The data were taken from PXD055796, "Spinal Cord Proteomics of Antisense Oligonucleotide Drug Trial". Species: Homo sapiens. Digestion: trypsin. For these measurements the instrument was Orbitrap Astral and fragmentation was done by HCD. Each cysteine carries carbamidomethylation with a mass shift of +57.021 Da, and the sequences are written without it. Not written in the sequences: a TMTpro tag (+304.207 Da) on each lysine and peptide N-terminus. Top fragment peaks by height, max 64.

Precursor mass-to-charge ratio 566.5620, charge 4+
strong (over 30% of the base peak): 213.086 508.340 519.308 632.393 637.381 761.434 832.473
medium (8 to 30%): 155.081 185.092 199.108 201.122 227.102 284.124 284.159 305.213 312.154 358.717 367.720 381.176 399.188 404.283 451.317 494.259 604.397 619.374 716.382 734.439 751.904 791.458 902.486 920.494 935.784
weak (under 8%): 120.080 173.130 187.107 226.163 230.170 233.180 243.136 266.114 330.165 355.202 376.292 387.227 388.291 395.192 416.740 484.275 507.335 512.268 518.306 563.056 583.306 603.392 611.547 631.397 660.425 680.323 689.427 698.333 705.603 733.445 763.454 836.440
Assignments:
- internal GP, 155.081
- internal SL-CO, 173.130
- internal PD-CO, 185.092
- internal VS, 187.107
- internal PE-CO, 199.108
- internal SL, 201.122
- internal PD, 213.086
- y1++, 226.163
- internal PE, 227.102
- internal APD, 284.124
- tag ion, 305.213
- internal PDV, 312.154
- internal SLE, 330.165
- y4-H2O++, 358.717
- y4++, 367.720
- a1, 376.292
- y5-H2O++, 387.227
- internal PDVS, 399.188
- b1, 404.283
- y1, 451.317
- y2, 508.340
- internal PDVSL, 512.268
- b2, 519.308
- a3, 604.397
- y3-H2O, 619.374
- b3, 632.393
- y3, 637.381
- y11++, 716.382
- y4, 734.439
- y12++, 751.904
- b4, 761.434
- y5, 791.458
- b5, 832.473
- y6-H2O, 902.486
- y6, 920.494
Best candidate: VDIEAPDVSLEGPEGK (secure, 99%)
Elemental formula: C87[13C]14H165N19[15N]4O34
Calculated mass: 2262.2240 Da
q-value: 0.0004
Protein's organism: Homo sapiens